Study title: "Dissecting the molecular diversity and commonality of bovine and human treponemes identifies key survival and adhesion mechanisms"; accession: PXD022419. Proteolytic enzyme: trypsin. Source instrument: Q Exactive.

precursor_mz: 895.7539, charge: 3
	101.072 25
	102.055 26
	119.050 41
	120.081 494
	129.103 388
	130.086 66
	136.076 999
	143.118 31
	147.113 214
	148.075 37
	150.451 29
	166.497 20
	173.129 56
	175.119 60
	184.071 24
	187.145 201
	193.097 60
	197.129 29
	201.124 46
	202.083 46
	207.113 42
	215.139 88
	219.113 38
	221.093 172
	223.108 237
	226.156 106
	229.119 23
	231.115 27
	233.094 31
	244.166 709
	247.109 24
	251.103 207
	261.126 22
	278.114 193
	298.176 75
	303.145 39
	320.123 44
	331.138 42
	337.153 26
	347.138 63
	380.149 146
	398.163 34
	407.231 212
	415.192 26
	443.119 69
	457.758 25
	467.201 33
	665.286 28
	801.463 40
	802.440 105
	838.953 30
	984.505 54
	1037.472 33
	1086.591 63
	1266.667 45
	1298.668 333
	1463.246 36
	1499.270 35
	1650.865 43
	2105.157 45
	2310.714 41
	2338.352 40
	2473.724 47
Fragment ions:
y1 147.113
y2 244.166
y3 407.231
y11 1266.667
b2 221.093
b3 278.114
y1-18 129.103
y1-17 130.086
y2-18 226.156
b4-18 347.138
a2 193.097
int(IS-28) 173.129
int(SN-18) 184.071
int(TI-28) 187.145
int(TI-18) 197.129
int(IS) 201.124
int(SN) 202.083
int(TI) 215.139
int(AF) 219.113
int(DI) 229.119
int(YP) 261.126
imm. E 102.055
imm. F 120.081
imm. Y 136.076
Candidate peptides:
1) YGGSFTISNSM[Oxidation]EEAFKDADIVYPK, 90%
Modifications: oxidation on M11 | Theoretical neutral mass: 2684.2316 Da | Error: +3.1 ppm | Explained intensity: 65% | Backbone bonds with an ion: 6 of 23 | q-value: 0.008